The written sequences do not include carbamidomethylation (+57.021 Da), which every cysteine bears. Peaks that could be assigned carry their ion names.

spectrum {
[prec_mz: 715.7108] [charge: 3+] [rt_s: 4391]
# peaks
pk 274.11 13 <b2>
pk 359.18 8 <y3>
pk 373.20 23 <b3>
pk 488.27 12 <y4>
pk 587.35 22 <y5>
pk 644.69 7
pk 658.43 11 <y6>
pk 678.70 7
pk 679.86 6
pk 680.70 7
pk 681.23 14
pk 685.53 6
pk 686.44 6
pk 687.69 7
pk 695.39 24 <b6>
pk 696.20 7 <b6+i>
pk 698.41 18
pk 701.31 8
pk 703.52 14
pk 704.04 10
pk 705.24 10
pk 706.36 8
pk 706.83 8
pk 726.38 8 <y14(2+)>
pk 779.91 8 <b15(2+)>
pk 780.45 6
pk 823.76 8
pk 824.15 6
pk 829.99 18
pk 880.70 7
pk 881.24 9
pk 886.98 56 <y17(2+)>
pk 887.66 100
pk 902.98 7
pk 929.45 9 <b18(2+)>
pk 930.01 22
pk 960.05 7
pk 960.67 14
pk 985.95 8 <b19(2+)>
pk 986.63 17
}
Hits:
1. SWVPPQPPPVAMAEAVEAIR (very likely)
Monoisotopic mass: 2144.1088 Da; Intensity explained: 37%; Cleavages seen: 9 of 19; Order not shown by the fragments: S1-W2, P4-Q6, P7-E14

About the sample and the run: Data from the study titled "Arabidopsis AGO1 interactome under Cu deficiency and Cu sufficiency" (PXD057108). The analysed material came from Arabidopsis thaliana. The study searches for proteins interacting with ARGONAUTE 1 (AGO1) in Arabidopsis seedlings grown under copper deficiency or copper sufficiency. Twin-Strep-tagged AGO1 complexes from independent transgenic lines were affinity purified and identified by tandem MS, with a TST-GFP line as a control for nonspecific binding. Sample details: strain: Col-0; material: seedlings; time: 12 days growth; extract: Strep-Tactin affinity purification of TST-AGO1 complexes. For digestion, trypsin was used. These are CID spectra acquired on Orbitrap Fusion. Fragment m/z values are accurate only to about 0.5.